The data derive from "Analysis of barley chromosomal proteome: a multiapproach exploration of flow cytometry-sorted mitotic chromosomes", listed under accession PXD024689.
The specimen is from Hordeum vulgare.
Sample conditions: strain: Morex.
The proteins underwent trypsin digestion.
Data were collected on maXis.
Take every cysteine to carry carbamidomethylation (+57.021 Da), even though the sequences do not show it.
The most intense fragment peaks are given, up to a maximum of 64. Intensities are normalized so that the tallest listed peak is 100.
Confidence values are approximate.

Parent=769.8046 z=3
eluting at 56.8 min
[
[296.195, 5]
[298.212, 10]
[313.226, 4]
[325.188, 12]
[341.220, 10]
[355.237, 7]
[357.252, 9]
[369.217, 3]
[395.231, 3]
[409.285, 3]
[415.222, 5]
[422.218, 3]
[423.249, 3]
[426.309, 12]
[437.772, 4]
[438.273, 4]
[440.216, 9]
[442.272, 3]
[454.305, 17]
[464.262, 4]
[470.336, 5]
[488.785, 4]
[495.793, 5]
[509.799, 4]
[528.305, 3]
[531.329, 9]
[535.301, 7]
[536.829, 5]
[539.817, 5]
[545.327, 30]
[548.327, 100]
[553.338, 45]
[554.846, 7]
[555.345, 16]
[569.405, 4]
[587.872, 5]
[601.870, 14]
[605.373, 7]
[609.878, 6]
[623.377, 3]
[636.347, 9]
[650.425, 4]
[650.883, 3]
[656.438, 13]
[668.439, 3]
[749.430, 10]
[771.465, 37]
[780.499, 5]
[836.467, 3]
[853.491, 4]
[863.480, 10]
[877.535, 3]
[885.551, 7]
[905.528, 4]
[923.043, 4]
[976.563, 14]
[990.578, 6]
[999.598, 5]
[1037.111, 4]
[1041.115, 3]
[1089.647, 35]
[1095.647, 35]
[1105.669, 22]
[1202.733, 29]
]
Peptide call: LLAGVTIAHGGVIPN[+0.9840]INPVLLPK, fair; else LLAGVTIAHGGVLPN[+0.9840]INPVLLPK, speculative
Neutral mass: 2306.392 Da
Peak labels, assuming the first: y10²⁺ = 553.338, b12 = 1089.647, b12²⁺ = 545.327, b13 = 1202.733, y10 = 1105.669, b5 = 454.305, b13²⁺ = 601.870, a5 = 426.309, int INP = 325.188, b3 = 298.212, int LAGV = 341.220, y3 = 357.252, int PN[+0.9840]IN = 440.216, b4 = 355.237, b11 = 990.578, y11²⁺ = 609.878, y4 = 470.336, b11²⁺ = 495.793, y7 = 780.499, y5 = 569.405, b7-H2O = 650.425, b7 = 668.439, y21²⁺ = 1041.115